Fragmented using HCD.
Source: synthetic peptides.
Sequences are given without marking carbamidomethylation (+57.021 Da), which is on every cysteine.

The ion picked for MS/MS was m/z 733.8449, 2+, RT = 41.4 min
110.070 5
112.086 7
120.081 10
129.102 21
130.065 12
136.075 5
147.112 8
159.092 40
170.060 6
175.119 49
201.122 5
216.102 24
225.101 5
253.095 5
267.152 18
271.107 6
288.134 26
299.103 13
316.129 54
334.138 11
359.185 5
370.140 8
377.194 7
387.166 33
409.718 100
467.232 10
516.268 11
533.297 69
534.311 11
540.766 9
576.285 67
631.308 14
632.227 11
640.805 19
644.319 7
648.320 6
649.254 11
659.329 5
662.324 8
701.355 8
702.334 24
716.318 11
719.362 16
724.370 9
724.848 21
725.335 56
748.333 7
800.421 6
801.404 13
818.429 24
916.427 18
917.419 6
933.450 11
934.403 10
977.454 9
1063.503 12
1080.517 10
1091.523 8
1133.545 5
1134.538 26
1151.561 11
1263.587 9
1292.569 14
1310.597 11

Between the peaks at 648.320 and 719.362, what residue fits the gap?
Gap of 71.042 observed, consistent with residue mass 71.037 for alanine (A).

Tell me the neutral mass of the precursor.
A neutral mass of 1465.675 Da follows from (m/z − 1.00728) × 2.

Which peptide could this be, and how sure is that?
{"WEAFDVADAMRR": "very high, 99%"}

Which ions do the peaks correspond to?
175.119 (y1+), 533.297 (y4+), 648.320 (y5+), 719.362 (y6+), 818.429 (y7+), 409.718 (y7++), 933.450 (y8+), 467.232 (y8++), 1080.517 (y9+), 540.766 (y9++), 1151.561 (y10+), 576.285 (y10++), 640.805 (y11++), 316.129 (b2+), 387.166 (b3+), 748.333 (b6+), 1292.569 (b11+), 516.268 (y4-NH3+), 701.355 (y6-H2O+), 702.334 (y6-NH3+), 800.421 (y7-H2O+), 801.404 (y7-NH3+), 916.427 (y8-NH3+), 1063.503 (y9-NH3+), 1133.545 (y10-H2O+), 1134.538 (y10-NH3+), 1263.587 (y11-NH3+), 288.134 (a2+), 725.335 (parent-NH3++), 334.138 (int(AFD)), 359.185 (int(AMR)), 112.086 (immonium R-NH3), 120.081 (immonium F), 159.092 (immonium W)

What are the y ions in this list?
y1, y4, y5, y6, y7, y8, y9, y10 and y11.

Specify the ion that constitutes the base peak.
Peak at m/z 409.718, assigned y7++: the last 7 residues (VADAMRR), charge 2+.

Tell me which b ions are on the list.
b2, b3, b6 and b11.